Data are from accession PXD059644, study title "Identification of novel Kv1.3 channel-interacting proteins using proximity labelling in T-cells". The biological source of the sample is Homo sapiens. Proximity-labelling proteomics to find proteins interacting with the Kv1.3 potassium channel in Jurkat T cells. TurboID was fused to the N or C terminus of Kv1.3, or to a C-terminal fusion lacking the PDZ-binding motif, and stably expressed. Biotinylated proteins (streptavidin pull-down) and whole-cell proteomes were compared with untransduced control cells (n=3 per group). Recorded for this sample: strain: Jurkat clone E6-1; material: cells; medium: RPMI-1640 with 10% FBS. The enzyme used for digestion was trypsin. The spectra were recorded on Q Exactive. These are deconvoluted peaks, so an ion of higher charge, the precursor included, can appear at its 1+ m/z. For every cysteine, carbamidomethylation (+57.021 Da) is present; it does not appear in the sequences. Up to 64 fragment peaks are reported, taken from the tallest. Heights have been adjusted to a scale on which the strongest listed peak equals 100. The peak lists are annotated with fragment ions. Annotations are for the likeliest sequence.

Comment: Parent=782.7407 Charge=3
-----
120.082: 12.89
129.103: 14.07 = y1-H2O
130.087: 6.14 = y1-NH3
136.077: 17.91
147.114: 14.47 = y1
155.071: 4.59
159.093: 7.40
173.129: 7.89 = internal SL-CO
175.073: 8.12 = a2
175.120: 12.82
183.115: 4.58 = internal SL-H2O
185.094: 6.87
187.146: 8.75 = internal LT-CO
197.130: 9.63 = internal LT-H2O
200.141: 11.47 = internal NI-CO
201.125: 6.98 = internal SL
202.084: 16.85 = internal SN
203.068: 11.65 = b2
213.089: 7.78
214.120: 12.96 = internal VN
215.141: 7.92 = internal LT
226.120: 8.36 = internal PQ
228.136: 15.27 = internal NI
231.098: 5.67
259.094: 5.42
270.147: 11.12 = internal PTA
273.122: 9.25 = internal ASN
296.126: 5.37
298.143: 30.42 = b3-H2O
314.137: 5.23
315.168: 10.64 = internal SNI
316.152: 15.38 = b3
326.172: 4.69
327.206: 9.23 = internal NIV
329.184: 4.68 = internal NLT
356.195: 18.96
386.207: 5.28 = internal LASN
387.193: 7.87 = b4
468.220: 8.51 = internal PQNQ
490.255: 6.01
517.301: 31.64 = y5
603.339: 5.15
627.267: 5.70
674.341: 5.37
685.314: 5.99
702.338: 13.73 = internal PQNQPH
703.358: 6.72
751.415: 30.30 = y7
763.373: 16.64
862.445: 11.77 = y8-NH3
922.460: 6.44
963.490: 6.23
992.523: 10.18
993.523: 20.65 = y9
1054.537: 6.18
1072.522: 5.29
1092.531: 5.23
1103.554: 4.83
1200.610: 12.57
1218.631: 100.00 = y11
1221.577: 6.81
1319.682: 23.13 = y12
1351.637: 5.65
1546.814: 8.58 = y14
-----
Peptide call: DSLASNIVNLTPQNQPHPTATK, 0.90
Modified residues: none; Calculated monoisotopic mass: 2345.1975 Da; Bond coverage: 10 of 21; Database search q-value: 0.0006; Source protein: Calmodulin-regulated spectrin-associated protein 1 (CAMSAP1, Q5T5Y3); Location: 502-523; Measured neutral mass: 2345.200 Da; Order not shown by the fragments: D1-S2, S5-V8, N9-L10, P12-Q13, N14-Q15, P16-H17, P18-T21